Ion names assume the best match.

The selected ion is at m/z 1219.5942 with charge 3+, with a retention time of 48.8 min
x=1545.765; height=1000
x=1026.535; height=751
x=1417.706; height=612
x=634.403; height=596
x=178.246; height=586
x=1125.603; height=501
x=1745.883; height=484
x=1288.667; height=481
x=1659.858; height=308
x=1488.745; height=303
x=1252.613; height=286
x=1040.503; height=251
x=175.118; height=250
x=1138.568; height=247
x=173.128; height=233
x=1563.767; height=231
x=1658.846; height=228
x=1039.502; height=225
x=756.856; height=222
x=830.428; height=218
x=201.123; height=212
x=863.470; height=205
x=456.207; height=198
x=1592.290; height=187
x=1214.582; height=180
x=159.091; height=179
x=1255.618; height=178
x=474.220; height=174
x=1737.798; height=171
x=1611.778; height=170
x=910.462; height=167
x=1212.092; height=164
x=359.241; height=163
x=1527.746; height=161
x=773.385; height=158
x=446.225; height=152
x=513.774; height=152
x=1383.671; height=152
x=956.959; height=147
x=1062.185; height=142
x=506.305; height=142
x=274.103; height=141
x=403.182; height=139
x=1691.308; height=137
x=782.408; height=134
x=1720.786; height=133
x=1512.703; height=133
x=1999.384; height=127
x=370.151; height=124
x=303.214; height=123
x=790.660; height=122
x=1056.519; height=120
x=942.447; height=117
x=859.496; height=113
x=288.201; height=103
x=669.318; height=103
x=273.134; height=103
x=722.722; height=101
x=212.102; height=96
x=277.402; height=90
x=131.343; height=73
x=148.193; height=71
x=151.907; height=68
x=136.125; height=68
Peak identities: 175.118 y1+ +R, 288.201 y2+ +L, 359.241 y3+ +A, 506.305 y4+ +F, 634.403 y5+ +K, 863.470 y7+ +ND, 1026.535 y8+ +Y, 513.774 y8++, 1125.603 y9+ +V, 1288.667 y10+ +Y, 1417.706 y11+ +E, 1488.745 y12+ +A, 1545.765 y13+ +G, 773.385 y13++, 1658.846 y14+ +L, 1745.883 y15+ +S, 1592.290 y28++, 201.123 b2+ +SL, 403.182 b4+ +SD, 474.220 b5+ +A, 1255.618 b13+, 1383.671 b14+ +Q, 1512.703 b15+ +E, 756.856 b15++, 1611.778 b16+ +V, 1056.519 b20++, 1527.746 y13-H2O+, 456.207 b5-H2O+, 173.128 a2+, 446.225 a5+, 212.102 internal-PGG, 274.103 internal-SDA, 159.091 Imm-W, 1659.858 y14+ M+1
Candidate: SLSDAPGGAKEELQEVNWSLGAEYVYNDKFALR
Match confidence: 99%
Also possible: none found
Formula: C163H246N42O54
Calculated mass: 3655.7795 Da
Error: -5.1 ppm
Cleavages seen: 21 of 32
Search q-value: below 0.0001
Order not fixed by the main ion series: S1-L2, S3-D4, P6-L13, N17-W18, N27-D28

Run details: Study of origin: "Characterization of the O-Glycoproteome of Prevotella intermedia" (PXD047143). Species sampled: Prevotella intermedia ATCC 25611 = DSM 20706. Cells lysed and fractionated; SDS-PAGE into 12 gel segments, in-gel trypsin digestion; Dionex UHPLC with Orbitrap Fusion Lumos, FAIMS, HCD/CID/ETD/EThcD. Recorded for this sample: strain: ATCC 25611. Proteins were subjected to digestion with trypsin. Tandem mass spectra were obtained on Orbitrap Fusion Lumos.